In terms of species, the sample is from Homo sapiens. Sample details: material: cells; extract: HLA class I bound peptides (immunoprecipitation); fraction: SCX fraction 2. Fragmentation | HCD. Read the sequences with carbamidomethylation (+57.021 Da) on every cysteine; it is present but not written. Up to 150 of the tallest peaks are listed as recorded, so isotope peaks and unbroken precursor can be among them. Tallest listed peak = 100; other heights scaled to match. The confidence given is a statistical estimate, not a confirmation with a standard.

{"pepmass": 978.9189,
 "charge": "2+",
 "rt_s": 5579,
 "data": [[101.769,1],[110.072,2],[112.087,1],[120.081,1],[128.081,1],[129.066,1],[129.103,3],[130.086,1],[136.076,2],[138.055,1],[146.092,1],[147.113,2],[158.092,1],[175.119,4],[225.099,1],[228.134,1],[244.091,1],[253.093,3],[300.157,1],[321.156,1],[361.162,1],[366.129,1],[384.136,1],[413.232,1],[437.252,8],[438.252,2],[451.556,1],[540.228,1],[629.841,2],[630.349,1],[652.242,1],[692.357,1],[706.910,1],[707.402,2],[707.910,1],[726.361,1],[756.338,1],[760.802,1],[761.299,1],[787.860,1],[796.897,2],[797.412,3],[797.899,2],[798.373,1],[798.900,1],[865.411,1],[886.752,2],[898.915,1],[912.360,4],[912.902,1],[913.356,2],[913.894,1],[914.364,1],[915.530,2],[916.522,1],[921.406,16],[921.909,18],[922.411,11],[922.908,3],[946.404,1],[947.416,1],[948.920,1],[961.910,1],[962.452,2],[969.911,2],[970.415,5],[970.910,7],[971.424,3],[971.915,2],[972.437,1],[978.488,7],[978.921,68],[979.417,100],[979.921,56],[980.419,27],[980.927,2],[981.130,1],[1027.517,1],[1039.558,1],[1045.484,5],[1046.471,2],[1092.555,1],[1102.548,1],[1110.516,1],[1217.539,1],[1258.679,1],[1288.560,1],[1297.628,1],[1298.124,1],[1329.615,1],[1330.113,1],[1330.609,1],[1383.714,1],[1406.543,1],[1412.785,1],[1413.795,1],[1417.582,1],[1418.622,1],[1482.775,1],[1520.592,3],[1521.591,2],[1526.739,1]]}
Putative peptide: DHMREAGDVCYADVYR
Estimated confidence: 0.99
Mods: only the fixed ones
Elemental formula: C81H121N25O28S2
Monoisotopic mass: 1955.8254 Da
Error: -1.1 ppm
Bonds covered: 10 of 15
Organism: Homo sapiens
Observed mass: 1955.823 Da
Order not shown by the fragments: G7-D8, C10-D13, V14-Y15
Ions assigned: Imm-H at 110.072, Imm-R-NH3 at 112.087, AG internal at 129.066, Imm-Y at 136.076, y1-NH3 at 158.092, y1 at 175.119, a2 at 225.099, AGD internal at 244.091, b2 at 253.093, y2-NH3 at 321.156, b3-H2O at 366.129, b3 at 384.136, y3 at 437.252, y3 M+1 at 438.252, b4 at 540.228, b5-NH3 at 652.242, b13(2+) at 760.802, b8 at 912.360, y15-NH3(2+) at 912.902, b8 M+1 at 913.356, b8 M+2 at 914.364, y15(2+) at 921.406, y15(2+) M+1 at 921.909, y15(2+) M+2 at 922.411, y15(2+) M+3 at 922.908, y7 at 946.404, parent-H2O(2+) at 969.911, parent-NH3(2+) at 970.415, parent-NH3(2+) M+1 at 970.910, parent(2+) at 978.921, parent(2+) M+1 at 979.417, parent(2+) M+2 at 979.921, parent(2+) M+3 at 980.419, y8 at 1045.484, y10 at 1217.539, y11 at 1288.560, y12 at 1417.582, b13 at 1520.592, b13 M+1 at 1521.591